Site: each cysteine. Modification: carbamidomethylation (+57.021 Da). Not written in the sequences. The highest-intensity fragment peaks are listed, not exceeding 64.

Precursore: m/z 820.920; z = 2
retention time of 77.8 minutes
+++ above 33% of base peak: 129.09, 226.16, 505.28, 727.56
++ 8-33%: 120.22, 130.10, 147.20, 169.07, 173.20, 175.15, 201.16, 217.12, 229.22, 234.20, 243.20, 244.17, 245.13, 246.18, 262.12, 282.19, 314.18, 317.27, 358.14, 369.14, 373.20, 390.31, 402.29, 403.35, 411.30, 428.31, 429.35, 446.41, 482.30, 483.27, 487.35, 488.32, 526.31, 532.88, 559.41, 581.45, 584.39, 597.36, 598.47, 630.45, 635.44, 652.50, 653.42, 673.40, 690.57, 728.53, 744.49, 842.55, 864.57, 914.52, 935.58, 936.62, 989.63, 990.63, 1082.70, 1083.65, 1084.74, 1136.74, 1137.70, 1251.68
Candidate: FNKDFFDPALEAVK [99%]
PTMs: none; Calculated monoisotopic mass: 1639.8246 Da; Protein: Uncharacterized protein (FOXG_07675, A0A0J9V1F0); Residues: 457-470
Fragment annotation:
| m/z | ion |
|---|---|
| 147.20 | y1 |
| 246.18 | y2 |
| 317.27 | y3 |
| 446.41 | y4 |
| 559.41 | y5 |
| 630.45 | y6 |
| 727.56 | y7 |
| 842.55 | y8 |
| 989.63 | y9 |
| 1136.74 | y10 |
| 1251.68 | y11 |
| 690.57 | y12^2 |
| 262.12 | b2 |
| 390.31 | b3 |
| 505.28 | b4 |
| 652.50 | b5 |
| 914.52 | b7 |
| 1082.70 | b9 |
| 129.09 | y1-H2O |
| 229.22 | y2-NH3 |
| 428.31 | y4-H2O |
| 373.20 | b3-NH3 |
| 487.35 | b4-H2O |
| 488.32 | b4-NH3 |
| 635.44 | b5-NH3 |
| 234.20 | a2 |
| 728.53 | y7 iso1 |
| 990.63 | y9 iso1 |
| 1137.70 | y10 iso1 |

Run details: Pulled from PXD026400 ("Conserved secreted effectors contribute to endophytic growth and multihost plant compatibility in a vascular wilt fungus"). The sample under study is from Fusarium oxysporum f. sp. lycopersici 4287. Apoplastic fluid or culture filtrate concentrated on 3 kDa cutoff Amicon columns, separated by SDS-PAGE, gel pieces excised and in-gel trypsin digested; LC-MS/MS on LTQ Orbitrap Elite. The sample: strain: 4287; extract: secreted proteins, 3 kDa cutoff concentrate, in-gel trypsin digest. The protease here was trypsin. Mass spectrometer: LTQ Orbitrap Elite. Fragment tolerance: 0.5 m/z.